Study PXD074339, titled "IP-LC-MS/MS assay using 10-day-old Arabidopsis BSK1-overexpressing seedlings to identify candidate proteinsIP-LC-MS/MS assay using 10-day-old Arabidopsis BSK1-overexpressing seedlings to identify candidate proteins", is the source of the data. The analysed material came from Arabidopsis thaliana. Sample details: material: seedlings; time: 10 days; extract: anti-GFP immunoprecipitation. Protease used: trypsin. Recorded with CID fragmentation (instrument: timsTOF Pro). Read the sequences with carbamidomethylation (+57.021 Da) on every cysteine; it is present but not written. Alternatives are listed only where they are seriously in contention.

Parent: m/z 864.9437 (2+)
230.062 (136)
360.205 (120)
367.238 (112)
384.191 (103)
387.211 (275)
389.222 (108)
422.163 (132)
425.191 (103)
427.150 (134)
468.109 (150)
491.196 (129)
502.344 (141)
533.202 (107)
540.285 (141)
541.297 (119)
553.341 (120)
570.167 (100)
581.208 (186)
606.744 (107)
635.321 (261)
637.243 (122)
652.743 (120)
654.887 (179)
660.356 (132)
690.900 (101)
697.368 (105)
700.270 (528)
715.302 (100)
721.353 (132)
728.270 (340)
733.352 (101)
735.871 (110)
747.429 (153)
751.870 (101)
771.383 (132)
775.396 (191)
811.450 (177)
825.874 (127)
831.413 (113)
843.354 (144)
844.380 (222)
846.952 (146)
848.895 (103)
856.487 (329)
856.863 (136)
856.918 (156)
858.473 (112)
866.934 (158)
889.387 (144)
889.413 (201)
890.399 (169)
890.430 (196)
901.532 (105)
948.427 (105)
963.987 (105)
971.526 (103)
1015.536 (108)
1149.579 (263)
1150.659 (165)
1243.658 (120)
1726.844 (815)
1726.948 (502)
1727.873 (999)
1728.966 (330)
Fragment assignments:
856.487  y7
751.870  y13²⁺
387.211  b3
Call: LLCTAEANPQELLEK (possible)